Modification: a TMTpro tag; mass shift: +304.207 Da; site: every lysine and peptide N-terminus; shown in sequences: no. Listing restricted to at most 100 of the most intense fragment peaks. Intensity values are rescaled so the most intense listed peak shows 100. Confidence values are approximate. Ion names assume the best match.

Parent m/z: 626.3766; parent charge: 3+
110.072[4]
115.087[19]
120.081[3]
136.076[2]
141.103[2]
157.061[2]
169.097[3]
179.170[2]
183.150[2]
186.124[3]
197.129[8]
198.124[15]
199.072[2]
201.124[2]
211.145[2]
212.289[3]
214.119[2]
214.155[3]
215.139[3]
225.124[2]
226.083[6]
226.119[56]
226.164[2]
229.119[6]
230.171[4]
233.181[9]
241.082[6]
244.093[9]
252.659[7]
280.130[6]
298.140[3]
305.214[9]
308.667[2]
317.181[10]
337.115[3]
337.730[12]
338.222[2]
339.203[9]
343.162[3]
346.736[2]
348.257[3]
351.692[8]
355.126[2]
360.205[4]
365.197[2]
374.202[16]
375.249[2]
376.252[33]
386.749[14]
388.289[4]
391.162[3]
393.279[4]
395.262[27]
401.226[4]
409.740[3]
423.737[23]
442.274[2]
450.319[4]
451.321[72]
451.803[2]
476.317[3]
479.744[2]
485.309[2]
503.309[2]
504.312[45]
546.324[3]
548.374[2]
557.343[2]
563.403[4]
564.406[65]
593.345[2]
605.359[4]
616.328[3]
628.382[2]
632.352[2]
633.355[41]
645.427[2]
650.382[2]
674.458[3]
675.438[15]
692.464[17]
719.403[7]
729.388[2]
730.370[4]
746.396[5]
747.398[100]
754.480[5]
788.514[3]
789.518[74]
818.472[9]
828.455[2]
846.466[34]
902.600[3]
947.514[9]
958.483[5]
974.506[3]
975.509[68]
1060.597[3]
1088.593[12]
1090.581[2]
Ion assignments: 451.321: y1 +K | 226.164: y1²⁺ | 564.406: y2 +L | 692.464: y3 +Q | 346.736: y3²⁺ | 789.518: y4 +P | 395.262: y4²⁺ | 902.600: y5 +L | 451.803: y5²⁺ | 376.252: b1 +A | 504.312: b2 +Q | 633.355: b3 +E | 747.398: b4 +N | 846.466: b5 +V | 975.509: b6 +E | 1088.593: b7 +L | 674.458: y3-H2O | 675.438: y3-NH3 | 338.222: y3-NH3²⁺ | 386.749: y4-NH3²⁺ | 557.343: y7-NH3²⁺ | 616.328: b3-NH3 | 729.388: b4-H2O | 730.370: b4-NH3 | 828.455: b5-H2O | 958.483: b6-NH3 | 348.257: a1 | 476.317: a2 | 605.359: a3 | 719.403: a4 | 818.472: a5 | 947.514: a6 | 1060.597: a7 | 183.150: int LP-CO | 186.124: int NV-CO | 198.124: int PQ-CO | 201.124: int VE-CO | 211.145: int LP | 214.119: int NV | 226.083: int EN-H2O | 226.119: int PQ | 229.119: int VE | 244.093: int EN | 339.203: int LPQ | 343.162: int ENV | 305.214: tag ion
What it could be:
  AQENVELPQLK [99%]
Monoisotopic mass: 1876.0915 Da; Mass error: +8.8 ppm; Intensity explained: 77%; Organism: Mus musculus; Precursor neutral mass: 1876.108 Da; Residues whose order the peaks leave open: none

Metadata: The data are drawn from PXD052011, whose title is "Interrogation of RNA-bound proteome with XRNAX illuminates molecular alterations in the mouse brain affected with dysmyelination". The sample was sourced from Mus musculus. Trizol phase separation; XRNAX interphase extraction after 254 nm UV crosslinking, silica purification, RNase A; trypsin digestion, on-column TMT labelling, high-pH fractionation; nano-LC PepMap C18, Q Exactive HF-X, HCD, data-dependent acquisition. The sample: material: whole brain. Peptides were produced with trypsin as the protease. Measured on Q Exactive HF-X (HCD).